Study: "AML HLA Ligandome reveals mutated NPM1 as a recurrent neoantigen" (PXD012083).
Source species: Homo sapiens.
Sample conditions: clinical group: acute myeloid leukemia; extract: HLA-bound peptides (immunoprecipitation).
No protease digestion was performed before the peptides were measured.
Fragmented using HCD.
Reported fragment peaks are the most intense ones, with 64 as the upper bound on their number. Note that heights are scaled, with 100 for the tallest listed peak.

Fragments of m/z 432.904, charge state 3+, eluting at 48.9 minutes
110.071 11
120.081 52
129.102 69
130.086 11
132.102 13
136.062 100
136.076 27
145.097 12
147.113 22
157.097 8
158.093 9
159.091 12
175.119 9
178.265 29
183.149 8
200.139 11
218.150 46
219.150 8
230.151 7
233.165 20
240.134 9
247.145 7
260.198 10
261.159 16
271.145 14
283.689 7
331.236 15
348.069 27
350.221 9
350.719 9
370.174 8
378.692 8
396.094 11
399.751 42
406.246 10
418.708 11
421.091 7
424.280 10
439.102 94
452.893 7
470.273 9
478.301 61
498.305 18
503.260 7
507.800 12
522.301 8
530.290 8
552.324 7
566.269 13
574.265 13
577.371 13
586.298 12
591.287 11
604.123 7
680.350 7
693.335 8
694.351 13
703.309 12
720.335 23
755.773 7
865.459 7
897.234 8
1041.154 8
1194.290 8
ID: KQYGNEVFLAK (99%)
PTMs: none; Calculated mass: 1295.6874 Da; Cleavages seen: 6 of 10; Protein match: T-complex protein 1 subunit theta (CCT8, P50990); Observed mass: 1295.690 Da
Matched peaks: b(2)-H2O 2+ = 120.081, y(1)-H2O = 129.102, y(1)-NH3 = 130.086, immonium Y = 136.076, y(1) = 147.113, y(2)-H2O = 200.139, y(2) = 218.150, b(2)-NH3 = 240.134, y(3) = 331.236, y(4) = 478.301, b(5)-NH3 = 574.265, y(5) = 577.371, b(5) = 591.287, b(6)-NH3 = 703.309, b(6) = 720.335